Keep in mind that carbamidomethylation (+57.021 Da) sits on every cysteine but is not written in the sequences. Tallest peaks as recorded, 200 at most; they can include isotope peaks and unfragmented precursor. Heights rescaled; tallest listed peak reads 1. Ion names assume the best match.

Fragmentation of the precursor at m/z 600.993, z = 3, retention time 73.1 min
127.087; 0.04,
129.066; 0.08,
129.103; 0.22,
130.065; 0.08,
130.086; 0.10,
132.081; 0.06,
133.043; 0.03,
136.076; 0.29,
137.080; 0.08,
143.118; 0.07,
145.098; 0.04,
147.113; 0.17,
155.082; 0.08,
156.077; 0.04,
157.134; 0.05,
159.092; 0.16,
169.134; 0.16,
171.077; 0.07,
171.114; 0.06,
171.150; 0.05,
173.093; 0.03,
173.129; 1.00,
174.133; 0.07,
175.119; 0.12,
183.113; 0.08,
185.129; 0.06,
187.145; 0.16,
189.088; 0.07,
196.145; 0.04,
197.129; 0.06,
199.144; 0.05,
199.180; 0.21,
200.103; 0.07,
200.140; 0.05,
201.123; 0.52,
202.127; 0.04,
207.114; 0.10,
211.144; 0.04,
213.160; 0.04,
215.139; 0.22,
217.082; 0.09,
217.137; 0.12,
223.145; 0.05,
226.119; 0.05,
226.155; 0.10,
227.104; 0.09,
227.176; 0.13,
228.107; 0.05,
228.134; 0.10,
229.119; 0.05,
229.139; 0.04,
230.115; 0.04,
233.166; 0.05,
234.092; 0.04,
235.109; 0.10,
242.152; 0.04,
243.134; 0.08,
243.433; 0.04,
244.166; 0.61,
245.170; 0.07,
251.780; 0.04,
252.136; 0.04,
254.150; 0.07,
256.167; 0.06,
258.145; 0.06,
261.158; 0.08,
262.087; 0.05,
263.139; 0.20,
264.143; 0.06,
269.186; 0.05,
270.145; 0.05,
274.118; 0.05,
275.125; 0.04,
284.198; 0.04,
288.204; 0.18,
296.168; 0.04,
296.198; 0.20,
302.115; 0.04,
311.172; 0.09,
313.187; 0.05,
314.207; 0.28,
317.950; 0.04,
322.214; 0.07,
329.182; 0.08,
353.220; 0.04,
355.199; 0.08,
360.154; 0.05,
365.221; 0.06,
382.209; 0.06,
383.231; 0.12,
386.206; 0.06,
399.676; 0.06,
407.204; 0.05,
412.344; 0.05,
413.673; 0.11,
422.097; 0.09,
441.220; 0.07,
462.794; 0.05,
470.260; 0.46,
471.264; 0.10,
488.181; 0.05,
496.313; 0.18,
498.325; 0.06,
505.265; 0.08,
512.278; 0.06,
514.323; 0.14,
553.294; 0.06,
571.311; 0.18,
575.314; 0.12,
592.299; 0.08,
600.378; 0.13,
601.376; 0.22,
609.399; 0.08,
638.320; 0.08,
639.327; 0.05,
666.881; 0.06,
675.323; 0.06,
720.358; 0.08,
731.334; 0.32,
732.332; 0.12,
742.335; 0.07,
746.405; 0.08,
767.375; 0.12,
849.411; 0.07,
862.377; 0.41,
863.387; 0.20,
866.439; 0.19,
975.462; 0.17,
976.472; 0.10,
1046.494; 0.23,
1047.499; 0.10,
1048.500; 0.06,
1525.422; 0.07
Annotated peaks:
m/z 147.11: y1 +K
m/z 244.17: y2 +P
m/z 470.26: y4 +PE
m/z 571.31: y5 +T
m/z 731.33: y6 +C
m/z 862.38: y7 +M
m/z 975.46: y8 +L
m/z 1046.49: y9 +A
m/z 201.12: b2 +TV
m/z 314.21: b3 +L
m/z 514.32: b5 +LS
m/z 129.10: y1-H2O
m/z 130.09: y1-NH3
m/z 226.16: y2-H2O
m/z 355.20: y3-H2O
m/z 553.29: y5-H2O
m/z 183.11: b2-H2O
m/z 296.20: b3-H2O
m/z 496.31: b5-H2O
m/z 609.40: b6-H2O
m/z 173.13: a2
m/z 157.13: int(AL-CO)
m/z 185.13: int(AL)
m/z 199.18: int(LL-CO)
m/z 200.10: int(QA)
m/z 213.16: int(VL)
m/z 227.10: int(PE)
m/z 227.18: int(LL)
m/z 234.09: int(CT-CO)
m/z 242.15: int(IQ)
m/z 262.09: int(CT)
m/z 311.17: int(SIQ-H2O)
m/z 313.19: int(IQA)
m/z 329.18: int(SIQ)
m/z 488.18: int(CTPE)
m/z 133.04: imm C(cam)
m/z 174.13: a2 isotope
m/z 202.13: b2 isotope
m/z 245.17: y2 isotope
m/z 471.26: y4 isotope
m/z 732.33: y6 isotope
m/z 863.39: y7 isotope
m/z 976.47: y8 isotope
m/z 1047.50: y9 isotope
m/z 1048.50: y9 2nd isotope
Peptide call: TVLLSIQALMCTPEPK
Certainty: confident
Close rivals: n/a
Mods: only the fixed ones
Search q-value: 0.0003
Neutral mass: 1799.957 Da
Residues whose order the peaks leave open: T1-V2, L4-S5, I6-Q7, P13-E14

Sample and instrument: Peptides were produced with trypsin as the protease. Fragmentation technique: HCD.